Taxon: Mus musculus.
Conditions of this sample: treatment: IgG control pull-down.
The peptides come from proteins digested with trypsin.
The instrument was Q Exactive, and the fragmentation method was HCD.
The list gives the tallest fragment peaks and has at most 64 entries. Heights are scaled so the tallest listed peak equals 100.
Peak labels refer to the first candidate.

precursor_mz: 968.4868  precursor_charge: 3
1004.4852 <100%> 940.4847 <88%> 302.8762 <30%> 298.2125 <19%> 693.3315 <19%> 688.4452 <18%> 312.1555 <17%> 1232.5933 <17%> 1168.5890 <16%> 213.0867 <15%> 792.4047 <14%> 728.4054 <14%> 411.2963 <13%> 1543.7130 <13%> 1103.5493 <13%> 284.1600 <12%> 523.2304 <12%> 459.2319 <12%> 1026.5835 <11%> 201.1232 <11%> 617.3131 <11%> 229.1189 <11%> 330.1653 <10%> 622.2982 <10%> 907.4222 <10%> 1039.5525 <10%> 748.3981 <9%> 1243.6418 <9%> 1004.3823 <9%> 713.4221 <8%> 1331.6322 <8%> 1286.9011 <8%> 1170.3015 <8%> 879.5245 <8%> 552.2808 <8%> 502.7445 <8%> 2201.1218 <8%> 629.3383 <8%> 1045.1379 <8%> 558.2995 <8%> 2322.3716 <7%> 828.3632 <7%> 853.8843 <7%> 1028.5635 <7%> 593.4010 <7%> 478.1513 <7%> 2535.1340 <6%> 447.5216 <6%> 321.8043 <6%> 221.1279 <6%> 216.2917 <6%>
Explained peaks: 523.2304 -> y4, 622.2982 -> y5 +V, 693.3315 -> y6 +A, 792.4047 -> y7 +V, 907.4222 -> y8 +D, 1004.4852 -> y9 +P, 502.7445 -> y9^2+, 1103.5493 -> y10 +V, 552.2808 -> y10^2+, 1232.5933 -> y11 +E, 298.2125 -> b3 +ALL, 411.2963 -> b4 +L, 713.4221 -> b7 +SQS, 1026.5835 -> b10 +LAE, 1243.6418 -> b12 +GC(+57.02), 459.2319 -> y4-CH4SO, 558.2995 -> y5-CH4SO, 629.3383 -> y6-CH4SO, 728.4054 -> y7-CH4SO, 940.4847 -> y9-CH4SO, 1039.5525 -> y10-CH4SO, 1168.5890 -> y11-CH4SO, 879.5245 -> b9-H2O, 201.1232 -> internal LS, 213.0867 -> internal PD, 229.1189 -> internal VE, 312.1555 -> internal VPD, 330.1653 -> internal ESL
Ranked matches:
  ALLLSQSLAEGC(+57.02)VESLEVPDVAVSNM(+15.99)R	confident
PTMs: carbamidomethylation on C12 and oxidation on M26
Chemical formula: C122H207N33O44S2
Mass error: -1.0 ppm
Explained intensity: 70%
Bond coverage: 13 of 26
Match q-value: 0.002
Protein match: Titin (Ttn, A2ASS6)
Residues: 3925-3951
Organism: Mus musculus
Residues the ladder does not order: A1-L3, S5-S7, L8-E10, G11-C12, V13-L16, S24-R27